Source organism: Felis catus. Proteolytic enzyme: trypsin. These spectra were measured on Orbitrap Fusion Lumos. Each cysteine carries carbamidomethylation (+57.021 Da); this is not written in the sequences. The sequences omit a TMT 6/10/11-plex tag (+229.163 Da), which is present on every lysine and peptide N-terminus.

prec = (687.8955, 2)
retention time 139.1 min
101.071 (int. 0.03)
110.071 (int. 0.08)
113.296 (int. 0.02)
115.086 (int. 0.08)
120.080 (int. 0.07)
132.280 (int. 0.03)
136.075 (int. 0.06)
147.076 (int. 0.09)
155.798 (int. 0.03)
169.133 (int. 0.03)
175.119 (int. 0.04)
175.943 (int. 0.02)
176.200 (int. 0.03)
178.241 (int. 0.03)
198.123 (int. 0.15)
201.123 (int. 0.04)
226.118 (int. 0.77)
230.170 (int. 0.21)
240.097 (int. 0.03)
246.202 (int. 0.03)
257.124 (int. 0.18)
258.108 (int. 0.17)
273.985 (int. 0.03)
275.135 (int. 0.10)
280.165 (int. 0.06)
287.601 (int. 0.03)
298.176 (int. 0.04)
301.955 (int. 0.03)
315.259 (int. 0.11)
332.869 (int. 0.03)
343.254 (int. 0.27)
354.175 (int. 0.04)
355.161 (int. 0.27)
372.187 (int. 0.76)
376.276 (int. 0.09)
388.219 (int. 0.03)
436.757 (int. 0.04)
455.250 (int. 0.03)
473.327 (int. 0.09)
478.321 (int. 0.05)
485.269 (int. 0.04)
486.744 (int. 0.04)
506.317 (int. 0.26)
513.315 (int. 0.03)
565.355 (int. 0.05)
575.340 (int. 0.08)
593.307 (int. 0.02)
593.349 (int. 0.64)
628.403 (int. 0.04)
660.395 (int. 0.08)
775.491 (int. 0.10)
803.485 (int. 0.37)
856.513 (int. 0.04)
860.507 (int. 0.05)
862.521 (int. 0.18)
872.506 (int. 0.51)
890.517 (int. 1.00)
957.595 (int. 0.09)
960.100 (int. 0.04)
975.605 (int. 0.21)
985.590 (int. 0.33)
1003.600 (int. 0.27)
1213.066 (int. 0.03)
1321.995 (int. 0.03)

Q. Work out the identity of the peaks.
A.
147.076 → y1+ +Q
275.135 → y2+ +Q
372.187 → y3+ +P
485.269 → y4+ +L
343.254 → b1+ +I
506.317 → b2+ +Y
593.349 → b3+ +S
803.485 → b5+ +PL
890.517 → b6+ +S
1003.600 → b7+ +L
257.124 → y2-H2O+
258.108 → y2-NH3+
354.175 → y3-H2O+
355.161 → y3-NH3+
575.340 → b3-H2O+
872.506 → b6-H2O+
985.590 → b7-H2O+
315.259 → a1+
478.321 → a2+
565.355 → a3+
775.491 → a5+
862.521 → a6+
975.605 → a7+
198.123 → PQ-CO internal
201.123 → LS internal
226.118 → PQ internal
280.165 → SPL-H2O internal
298.176 → SPL internal
101.071 → imm. Q
136.075 → imm. Y
230.170 → cleaved tag

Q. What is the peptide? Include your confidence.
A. IYSPLSLPQQ
Probability: 99%

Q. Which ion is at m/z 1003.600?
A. The peak at m/z 1003.600 is the ion b7+, which here means the first 7 residues (IYSPLSL), charge 1+.

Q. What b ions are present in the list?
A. b1, b2, b3, b5, b6 and b7.

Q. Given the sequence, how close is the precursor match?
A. Using the theoretical m/z of 687.8952, one obtains an error of +0.5 ppm.